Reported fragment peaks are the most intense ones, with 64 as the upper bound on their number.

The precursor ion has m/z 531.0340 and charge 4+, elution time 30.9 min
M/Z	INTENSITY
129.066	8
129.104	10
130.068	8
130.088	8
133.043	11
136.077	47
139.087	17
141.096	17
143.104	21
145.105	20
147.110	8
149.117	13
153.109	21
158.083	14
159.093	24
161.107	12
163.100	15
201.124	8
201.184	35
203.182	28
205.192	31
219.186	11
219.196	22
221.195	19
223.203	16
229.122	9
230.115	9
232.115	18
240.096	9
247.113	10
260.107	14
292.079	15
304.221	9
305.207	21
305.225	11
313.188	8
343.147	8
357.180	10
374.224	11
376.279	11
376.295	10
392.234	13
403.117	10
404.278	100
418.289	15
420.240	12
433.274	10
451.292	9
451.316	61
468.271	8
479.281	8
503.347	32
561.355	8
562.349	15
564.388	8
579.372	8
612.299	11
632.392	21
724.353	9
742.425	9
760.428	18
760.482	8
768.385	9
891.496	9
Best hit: (+304.21)-VVEQMC(+57.02)VTQYQK(+304.21)
Assignment confidence: 0.99
Runners-up: none
Molecular formula: C78[13C]14H153N23[15N]2O27S2 | Monoisotopic mass: 2120.1220 Da | Explained intensity: 29% | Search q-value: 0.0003 | Protein match: Major prion protein (PRNP, O18754) | Residues: 212-223 | Protein's organism: Felis catus | Order taken from the database: Q4-M5, C6-Y10
Ion assignments:
b1+ 404.278
y1+ 451.316
Y immonium 136.077
b2+ 503.347
b3+ 632.392
y2-NH3+ 562.349
C(cam) immonium 133.043
b5+ 891.496
y2+ 579.372

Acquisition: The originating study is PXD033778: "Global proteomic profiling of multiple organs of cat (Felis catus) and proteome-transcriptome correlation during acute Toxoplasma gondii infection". The biological source of the sample is Felis catus. Conditions of this sample: time: 7 days post-infection. Protease for the digest: trypsin. Note that the instrument was TripleTOF 5600.